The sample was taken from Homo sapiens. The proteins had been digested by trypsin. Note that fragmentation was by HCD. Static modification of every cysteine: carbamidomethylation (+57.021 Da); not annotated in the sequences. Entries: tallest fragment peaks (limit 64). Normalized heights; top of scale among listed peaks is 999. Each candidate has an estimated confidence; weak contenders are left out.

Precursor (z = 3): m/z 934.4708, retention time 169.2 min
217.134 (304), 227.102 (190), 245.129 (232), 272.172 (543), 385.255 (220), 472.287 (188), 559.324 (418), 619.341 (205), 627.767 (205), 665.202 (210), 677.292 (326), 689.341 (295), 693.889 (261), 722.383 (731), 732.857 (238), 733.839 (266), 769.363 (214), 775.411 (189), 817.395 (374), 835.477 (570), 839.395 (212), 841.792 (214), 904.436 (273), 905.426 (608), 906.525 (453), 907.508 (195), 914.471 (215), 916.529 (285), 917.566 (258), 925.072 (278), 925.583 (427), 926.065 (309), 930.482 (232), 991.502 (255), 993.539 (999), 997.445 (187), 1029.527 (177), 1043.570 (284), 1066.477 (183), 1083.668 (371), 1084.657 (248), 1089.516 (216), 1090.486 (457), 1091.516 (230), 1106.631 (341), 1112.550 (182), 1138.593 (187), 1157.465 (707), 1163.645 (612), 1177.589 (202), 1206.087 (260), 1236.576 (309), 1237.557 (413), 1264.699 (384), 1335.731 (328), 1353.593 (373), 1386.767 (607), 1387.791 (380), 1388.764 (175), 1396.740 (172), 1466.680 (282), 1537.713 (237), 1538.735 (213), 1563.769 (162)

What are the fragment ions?
y2 +PR 272.17
y3 +L 385.26
y4 +S 472.29
y5 +S 559.32
y6 +Y 722.38
y7 +L 835.48
y9 +SA 993.54
y10 +L 1106.63
y11 +G 1163.65
y12 +T 1264.70
y13 +A 1335.73
b8 997.45
b9 +C 1157.47
b10++ +P 627.77
b11 +V 1353.59
b11++ 677.29
b12 +L 1466.68
b12++ 733.84
b13 +A 1537.71
b13++ 769.36
b15-H2O++ 839.40

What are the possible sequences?
YIADHSYFCPVLATGLSALYSSLPR
Confidence: 0.99

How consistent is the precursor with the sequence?
From the calculated m/z, 934.4704, an error of +0.4 ppm follows.